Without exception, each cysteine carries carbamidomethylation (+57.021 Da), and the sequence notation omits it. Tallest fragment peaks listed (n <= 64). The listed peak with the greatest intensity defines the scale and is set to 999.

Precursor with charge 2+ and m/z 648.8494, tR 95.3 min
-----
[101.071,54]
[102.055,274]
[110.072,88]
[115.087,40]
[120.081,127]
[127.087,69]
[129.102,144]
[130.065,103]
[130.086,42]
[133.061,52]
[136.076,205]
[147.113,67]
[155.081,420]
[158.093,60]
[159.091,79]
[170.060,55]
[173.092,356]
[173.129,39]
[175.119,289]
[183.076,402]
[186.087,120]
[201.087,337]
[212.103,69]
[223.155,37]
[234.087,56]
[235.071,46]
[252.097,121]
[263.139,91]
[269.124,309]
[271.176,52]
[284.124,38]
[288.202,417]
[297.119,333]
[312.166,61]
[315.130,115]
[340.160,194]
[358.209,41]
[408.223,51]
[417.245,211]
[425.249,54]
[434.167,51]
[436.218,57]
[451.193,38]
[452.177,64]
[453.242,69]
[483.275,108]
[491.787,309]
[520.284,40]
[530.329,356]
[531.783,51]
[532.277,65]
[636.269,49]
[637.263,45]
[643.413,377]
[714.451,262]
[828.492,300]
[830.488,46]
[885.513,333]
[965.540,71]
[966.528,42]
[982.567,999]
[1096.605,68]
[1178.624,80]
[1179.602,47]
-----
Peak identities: 102.055 a1, 127.087 internal PG-CO, 155.081 internal PG, 158.093 y1-NH3, 173.092 a2, 175.119 y1, 183.076 b2-H2O, 186.087 internal AN, 201.087 b2, 212.103 internal NP, 269.124 internal NPG, 271.176 y2-NH3, 288.202 y2, 297.119 b3-H2O, 315.130 b3, 340.160 internal ANPG, 417.245 y3, 451.193 b5-H2O, 452.177 b5-NH3, 453.242 internal PGNAL, 483.275 y9-NH3 2+, 491.787 y9 2+, 530.329 y4, 636.269 b7-H2O, 643.413 y5, 714.451 y6, 828.492 y7, 885.513 y8, 965.540 y9-NH3, 982.567 y9, 1096.605 y10
Hits:
- EANPGNALLELR | secure, 99%
Modifications: none; Formula: C55H93N17O19; Calculated mass: 1295.6834 Da; Error: +0.7 ppm; Share of listed intensity explained: 77%; Neutral mass: 1295.684 Da; Residues the ladder does not order: E1-A2

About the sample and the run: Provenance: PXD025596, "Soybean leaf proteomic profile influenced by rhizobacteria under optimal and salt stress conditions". Sample: Glycine max. Soybean seeds were inoculated with the rhizobacteria Rhizobium sp. SL42, Hydrogenophaga sp. SL48, or both, with or without Bradyrhizobium japonicum, and grown under optimal or 150 mM NaCl conditions. Leaf proteomes were compared between inoculated and control plants to study growth promotion and salt stress responses. Digestion of the proteins employed trypsin. Spectrometer: Q Exactive HF.